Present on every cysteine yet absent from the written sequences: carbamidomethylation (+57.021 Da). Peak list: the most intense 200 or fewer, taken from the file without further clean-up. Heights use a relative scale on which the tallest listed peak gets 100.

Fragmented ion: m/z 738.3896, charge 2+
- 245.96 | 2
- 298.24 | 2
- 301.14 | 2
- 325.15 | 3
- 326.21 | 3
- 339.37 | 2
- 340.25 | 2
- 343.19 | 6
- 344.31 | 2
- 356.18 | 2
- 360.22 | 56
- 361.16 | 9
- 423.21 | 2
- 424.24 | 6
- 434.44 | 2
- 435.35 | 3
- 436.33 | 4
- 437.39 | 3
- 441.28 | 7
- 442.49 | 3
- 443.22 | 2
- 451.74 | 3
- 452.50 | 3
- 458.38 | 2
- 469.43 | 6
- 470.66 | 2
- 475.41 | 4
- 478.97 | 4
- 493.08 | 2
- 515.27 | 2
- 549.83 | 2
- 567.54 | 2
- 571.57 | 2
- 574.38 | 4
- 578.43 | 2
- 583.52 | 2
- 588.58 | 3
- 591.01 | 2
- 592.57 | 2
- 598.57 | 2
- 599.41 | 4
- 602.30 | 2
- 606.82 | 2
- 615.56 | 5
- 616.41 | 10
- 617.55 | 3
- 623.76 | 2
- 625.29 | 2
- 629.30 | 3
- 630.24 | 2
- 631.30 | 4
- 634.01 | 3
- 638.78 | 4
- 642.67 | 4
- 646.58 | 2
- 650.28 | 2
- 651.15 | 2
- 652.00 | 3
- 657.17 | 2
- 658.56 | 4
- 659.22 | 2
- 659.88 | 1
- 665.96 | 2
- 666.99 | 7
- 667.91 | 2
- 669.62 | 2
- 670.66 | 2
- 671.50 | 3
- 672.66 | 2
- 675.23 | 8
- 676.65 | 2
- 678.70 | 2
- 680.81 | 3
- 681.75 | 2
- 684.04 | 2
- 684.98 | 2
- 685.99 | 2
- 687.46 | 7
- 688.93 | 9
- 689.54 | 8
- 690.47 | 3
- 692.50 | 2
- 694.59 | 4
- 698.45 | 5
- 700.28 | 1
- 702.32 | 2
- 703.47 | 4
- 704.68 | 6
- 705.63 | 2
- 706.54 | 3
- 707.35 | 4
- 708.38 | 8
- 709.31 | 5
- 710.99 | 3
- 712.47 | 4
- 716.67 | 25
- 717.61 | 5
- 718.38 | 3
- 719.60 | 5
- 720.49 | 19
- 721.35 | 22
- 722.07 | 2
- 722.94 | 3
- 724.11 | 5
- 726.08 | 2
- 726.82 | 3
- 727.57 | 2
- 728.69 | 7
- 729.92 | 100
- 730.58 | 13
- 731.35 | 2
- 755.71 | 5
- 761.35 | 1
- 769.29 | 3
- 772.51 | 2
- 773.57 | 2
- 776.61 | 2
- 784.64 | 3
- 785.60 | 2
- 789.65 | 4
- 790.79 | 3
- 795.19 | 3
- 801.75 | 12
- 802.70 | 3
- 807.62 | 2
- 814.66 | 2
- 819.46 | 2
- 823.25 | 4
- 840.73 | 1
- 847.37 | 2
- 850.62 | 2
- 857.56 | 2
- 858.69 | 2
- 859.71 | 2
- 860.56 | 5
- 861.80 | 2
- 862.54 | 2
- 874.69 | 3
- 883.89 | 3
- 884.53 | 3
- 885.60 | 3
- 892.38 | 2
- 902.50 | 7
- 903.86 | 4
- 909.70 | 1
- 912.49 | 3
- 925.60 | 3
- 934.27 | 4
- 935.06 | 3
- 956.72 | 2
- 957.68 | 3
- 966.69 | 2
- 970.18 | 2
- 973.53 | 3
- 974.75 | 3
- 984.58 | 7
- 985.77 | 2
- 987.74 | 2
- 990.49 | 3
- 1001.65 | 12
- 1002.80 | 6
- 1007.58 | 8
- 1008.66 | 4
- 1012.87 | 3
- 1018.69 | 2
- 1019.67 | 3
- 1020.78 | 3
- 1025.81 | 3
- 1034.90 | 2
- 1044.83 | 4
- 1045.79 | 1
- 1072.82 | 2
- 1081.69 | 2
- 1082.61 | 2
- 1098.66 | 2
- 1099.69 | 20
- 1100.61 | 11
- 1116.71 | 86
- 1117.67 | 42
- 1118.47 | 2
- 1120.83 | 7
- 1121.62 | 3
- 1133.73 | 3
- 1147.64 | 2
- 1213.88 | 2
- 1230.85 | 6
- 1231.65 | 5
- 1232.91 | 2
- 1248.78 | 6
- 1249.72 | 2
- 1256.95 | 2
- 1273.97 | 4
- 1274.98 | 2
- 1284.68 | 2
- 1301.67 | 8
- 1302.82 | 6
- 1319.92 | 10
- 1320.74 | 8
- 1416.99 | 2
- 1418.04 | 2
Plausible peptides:
#1 RAQIFANTVDNAR 99%
Monoisotopic mass: 1474.7641 Da | Precursor mass error: +0.4 ppm | Intensity explained: 36% | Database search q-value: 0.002 | Peptide ends: one end was not made by the enzyme | Residues whose order the peaks leave open: Q3-I4, N11-R13
Annotated peaks:
360.22  y3
361.16  y3 M+1
469.43  b4
475.41  y4
574.38  y5
599.41  b5-17
616.41  b5
617.55  b5 M+1
675.23  y6
687.46  b6
801.75  b7
802.70  b7 M+1
860.56  y8
884.53  b8-18
885.60  b8-17
902.50  b8
984.58  b9-17
985.77  b9-17 M+1
1001.65  b9
1002.80  b9 M+1
1007.58  y9
1008.66  y9 M+1
1099.69  b10-17
1100.61  b10-17 M+1
1116.71  b10
1117.67  b10 M+1
1248.78  y11
1249.72  y11 M+1
1319.92  y12
1320.74  y12 M+1

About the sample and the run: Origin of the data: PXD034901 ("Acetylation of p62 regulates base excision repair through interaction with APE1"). The specimen is from Homo sapiens. The sample: material: cells; genotype: Flag-p62 K264Q (acetylation-mimic) expression; treatment: pull-down bait Flag-p62-K264Q; extract: Flag-M2 affinity purification. The digestion used trypsin. Acquisition: CID on LTQ Orbitrap Elite. Fragments were measured at unit resolution, so match them within 0.5 m/z.